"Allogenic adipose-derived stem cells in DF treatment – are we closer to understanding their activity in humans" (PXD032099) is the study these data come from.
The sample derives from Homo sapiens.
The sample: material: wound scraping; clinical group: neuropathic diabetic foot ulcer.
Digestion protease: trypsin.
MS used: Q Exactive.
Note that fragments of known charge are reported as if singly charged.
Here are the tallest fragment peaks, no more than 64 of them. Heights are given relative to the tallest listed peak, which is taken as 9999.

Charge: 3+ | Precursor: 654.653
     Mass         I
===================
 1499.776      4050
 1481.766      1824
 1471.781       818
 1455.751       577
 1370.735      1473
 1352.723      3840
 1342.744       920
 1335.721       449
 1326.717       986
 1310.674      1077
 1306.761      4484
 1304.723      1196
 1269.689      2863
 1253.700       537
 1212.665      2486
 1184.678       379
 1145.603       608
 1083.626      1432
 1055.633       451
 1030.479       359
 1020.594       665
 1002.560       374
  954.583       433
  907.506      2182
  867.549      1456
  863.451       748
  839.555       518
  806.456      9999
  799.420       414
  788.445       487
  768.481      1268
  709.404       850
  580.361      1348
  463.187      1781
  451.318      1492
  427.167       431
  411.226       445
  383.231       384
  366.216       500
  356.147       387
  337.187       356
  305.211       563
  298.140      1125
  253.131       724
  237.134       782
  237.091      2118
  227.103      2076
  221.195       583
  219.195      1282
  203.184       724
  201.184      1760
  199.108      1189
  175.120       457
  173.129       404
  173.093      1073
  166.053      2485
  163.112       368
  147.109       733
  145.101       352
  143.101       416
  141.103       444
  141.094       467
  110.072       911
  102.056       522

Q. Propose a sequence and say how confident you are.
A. (+304.21)-ARVHVSEEGTEPEAM(+15.99)
ID confidence: 99%

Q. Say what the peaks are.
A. 1499.776: b11; 1352.723: b10-H2O; 1269.689: b9; 1212.665: b8; 166.053: y1; 237.091: y2; 1481.766: b11-H2O; 463.187: y4; 1370.735: b10; 867.549: b5; 1083.626: b7; 768.481: b4; 298.140: int. PEA; 173.093: y2-CH4SO; 1342.744: a10; 110.072: imm H; 1471.781: a11; 305.211: cleaved tag; 102.056: imm E; 839.555: a5; 1055.633: a7; 954.583: b6; 356.147: int. EPE; 1184.678: a8